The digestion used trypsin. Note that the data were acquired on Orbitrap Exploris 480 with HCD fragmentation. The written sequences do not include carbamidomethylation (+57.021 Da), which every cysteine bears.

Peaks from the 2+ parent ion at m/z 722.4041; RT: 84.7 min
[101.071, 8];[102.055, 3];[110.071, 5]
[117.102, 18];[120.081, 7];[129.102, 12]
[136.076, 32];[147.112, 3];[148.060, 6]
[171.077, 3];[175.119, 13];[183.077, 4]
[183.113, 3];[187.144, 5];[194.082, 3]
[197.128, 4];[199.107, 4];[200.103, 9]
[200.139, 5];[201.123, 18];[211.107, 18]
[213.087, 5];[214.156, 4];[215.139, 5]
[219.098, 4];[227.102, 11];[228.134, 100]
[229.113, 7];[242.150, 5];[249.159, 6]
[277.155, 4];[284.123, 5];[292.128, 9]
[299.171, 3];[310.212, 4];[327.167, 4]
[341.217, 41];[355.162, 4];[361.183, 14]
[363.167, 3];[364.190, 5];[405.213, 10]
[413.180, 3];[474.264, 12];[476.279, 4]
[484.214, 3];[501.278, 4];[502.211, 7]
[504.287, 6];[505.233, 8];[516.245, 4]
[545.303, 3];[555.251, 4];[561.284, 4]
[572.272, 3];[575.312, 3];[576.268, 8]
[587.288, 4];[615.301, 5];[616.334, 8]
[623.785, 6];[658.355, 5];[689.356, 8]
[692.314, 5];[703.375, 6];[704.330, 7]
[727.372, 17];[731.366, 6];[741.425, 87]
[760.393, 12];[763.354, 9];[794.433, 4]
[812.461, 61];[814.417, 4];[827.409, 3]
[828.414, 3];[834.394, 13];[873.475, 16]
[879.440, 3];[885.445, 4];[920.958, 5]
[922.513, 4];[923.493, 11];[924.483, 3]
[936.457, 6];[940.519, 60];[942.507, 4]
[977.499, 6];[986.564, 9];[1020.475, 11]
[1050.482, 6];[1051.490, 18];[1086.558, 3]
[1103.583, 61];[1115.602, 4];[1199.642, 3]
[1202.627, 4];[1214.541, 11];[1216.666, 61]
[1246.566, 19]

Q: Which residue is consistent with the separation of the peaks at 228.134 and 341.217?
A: For a gap of 113.083, the match is leucine or isoleucine (L/I), with residue mass 113.084.

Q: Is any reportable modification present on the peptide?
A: No.

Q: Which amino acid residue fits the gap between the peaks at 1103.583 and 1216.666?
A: Gap 113.083: leucine or isoleucine (L/I), residue mass 113.084.

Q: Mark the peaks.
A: {"175.119": "y1 +R", "361.183": "y3 +GE", "474.264": "y4 +I", "741.425": "y7 +PAV", "812.461": "y8 +A", "940.519": "y9 +Q", "1103.583": "y10 +Y", "1216.666": "y11 +L", "228.134": "b2 +VQ", "341.217": "b3 +L", "703.375": "b6 +YQA", "922.513": "y9-18", "923.493": "y9-17", "1086.558": "y10-17", "1199.642": "y11-17", "211.107": "b2-17", "200.139": "a2", "200.103": "QA internal", "214.156": "QL-28 internal", "242.150": "QL internal", "249.159": "LY-28 internal", "277.155": "LY internal", "292.128": "YQ internal", "363.167": "YQA internal", "405.213": "QLY internal", "101.071": "Q immonium", "102.055": "E immonium", "136.076": "Y immonium"}

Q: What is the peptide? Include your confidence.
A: VQLYQAPAVIGER (0.99)
Probably co-isolated: GNASEIIALAGGESR (2+), giving y5 505.233, y7 689.356, y8 760.393, y9 873.475, y10 986.564, y11 1115.602